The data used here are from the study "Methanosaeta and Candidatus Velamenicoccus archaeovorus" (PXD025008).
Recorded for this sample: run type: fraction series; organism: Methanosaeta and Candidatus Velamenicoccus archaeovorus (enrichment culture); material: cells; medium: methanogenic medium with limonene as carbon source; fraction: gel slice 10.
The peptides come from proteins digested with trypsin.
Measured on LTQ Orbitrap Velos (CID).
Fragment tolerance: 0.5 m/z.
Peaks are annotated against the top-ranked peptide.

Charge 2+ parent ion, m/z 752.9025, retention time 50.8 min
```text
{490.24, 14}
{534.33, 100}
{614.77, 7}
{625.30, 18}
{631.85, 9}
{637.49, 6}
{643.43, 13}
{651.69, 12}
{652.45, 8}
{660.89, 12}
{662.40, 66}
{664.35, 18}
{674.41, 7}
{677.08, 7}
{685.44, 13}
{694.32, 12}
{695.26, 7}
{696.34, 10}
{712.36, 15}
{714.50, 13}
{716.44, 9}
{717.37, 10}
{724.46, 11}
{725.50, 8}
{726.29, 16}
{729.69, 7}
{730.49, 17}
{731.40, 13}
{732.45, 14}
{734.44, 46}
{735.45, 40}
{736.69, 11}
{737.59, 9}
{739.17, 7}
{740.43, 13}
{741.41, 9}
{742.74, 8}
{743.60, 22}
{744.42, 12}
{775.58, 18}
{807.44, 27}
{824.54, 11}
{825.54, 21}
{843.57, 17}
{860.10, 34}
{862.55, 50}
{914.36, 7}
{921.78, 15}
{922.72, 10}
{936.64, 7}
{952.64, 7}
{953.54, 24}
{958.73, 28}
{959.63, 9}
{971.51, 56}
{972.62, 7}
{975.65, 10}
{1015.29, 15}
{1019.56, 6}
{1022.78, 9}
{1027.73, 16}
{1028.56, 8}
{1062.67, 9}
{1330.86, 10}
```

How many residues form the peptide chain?
13 residues in total.

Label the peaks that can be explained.
y4 = 534.33, y5 +Q = 662.40, y6 +L = 775.58, y7 +S = 862.55, y8 +I = 975.65, y9 +S = 1062.67, y11^2 +EE = 660.89, b6 = 643.43, b7 +S = 730.49, b8 +L = 843.57, b9 +Q = 971.51, b12 +PYV = 1330.86, b6-18 = 625.30, b7-18 = 712.36, b8-18 = 825.54, b9-18 = 953.54, b9 isotope = 972.62

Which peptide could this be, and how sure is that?
AIEESISLQPYVR (confidence 99%)

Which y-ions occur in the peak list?
y4, y5, y6, y7, y8, y9 and y11.

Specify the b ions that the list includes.
b6, b7, b8, b9 and b12.

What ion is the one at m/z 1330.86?
m/z 1330.86 is labelled b12, which refers to the first 12 residues (AIEESISLQPYV), charge 1+.

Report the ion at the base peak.
m/z 534.33: y4, the last 4 residues (PYVR), charge 1+.